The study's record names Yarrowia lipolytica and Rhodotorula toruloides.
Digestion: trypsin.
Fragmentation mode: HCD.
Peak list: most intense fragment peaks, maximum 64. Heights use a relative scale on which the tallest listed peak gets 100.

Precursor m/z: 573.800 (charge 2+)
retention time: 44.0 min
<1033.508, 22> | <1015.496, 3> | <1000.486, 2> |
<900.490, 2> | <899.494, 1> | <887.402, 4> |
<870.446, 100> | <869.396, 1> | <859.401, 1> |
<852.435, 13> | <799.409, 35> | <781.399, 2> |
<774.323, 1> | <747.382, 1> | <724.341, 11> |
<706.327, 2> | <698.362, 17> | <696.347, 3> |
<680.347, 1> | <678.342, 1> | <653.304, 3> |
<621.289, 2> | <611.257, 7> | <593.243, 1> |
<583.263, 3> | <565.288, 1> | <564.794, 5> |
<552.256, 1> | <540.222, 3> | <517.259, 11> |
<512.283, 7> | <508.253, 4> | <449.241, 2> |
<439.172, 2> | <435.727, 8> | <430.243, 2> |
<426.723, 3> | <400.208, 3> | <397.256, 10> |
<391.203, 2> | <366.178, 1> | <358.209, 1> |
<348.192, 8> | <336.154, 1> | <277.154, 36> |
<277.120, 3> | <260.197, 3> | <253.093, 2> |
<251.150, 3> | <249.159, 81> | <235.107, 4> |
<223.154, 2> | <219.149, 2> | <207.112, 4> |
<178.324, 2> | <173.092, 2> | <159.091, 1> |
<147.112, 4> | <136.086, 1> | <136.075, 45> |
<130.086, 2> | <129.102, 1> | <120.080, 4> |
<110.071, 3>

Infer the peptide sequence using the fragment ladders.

Taking the precursor at m/z 573.800 with its charge of 2+, we get a neutral mass of 1145.585 Da.

y series from the C-terminal end, starting value H2O + H+ (19.018):
y1 147.112: +128.094 = K
y2 260.197: +113.085 = L/I
y3 397.256: +137.059 = H
y4 512.283: +115.027 = D
y5 698.362: +186.079 = W
y6 799.409: +101.047 = T
y7 870.446: +71.037 = A
y8 1033.508: +163.062 = Y
The last y ion falls 113.08 short of MH+, which corresponds to L/I

b ions: N-terminus first, starting mass one proton (1.007):
b2 277.154: +276.147 = a gap that fits L/I + Y (order open)
b3 348.192: +71.038 = A
b4 449.241: +101.049 = T
b 887.402: +438.161 = residues not identified by this step
b 1000.486: +113.084 = L/I
Delta (MH+ - H2O - last b): 128.10 = K

The peptide LYATWDHIK is the match, with a theoretical mass of 1145.587 Da. Telling L from I takes more than these masses.

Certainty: almost certain, 99%
Fragment matches:
mz,ion
110.071,imm. H
129.102,y1-H2O
130.086,y1-NH3
136.075,imm. Y
147.112,y1
159.091,imm. W
173.092,int AT
207.112,int YA-CO
223.154,int HI-CO
235.107,int YA
249.159,a2
251.150,int HI
253.093,int DH
260.197,y2
277.154,b2
336.154,int YAT
348.192,b3
366.178,int DHI
391.203,y6-H2O²⁺
397.256,y3
400.208,y6²⁺
426.723,y7-H2O²⁺
435.727,y7²⁺
439.172,int WDH
449.241,b4
508.253,y8-H2O²⁺
512.283,y4
517.259,y8²⁺
540.222,int TWDH
552.256,int WDHI
564.794,precursor-H2O²⁺
565.288,precursor-NH3²⁺
680.347,y5-H2O
698.362,y5
781.399,y6-H2O
799.409,y6
852.435,y7-H2O
869.396,b7-H2O
870.446,y7
887.402,b7
1000.486,b8
1015.496,y8-H2O
1033.508,y8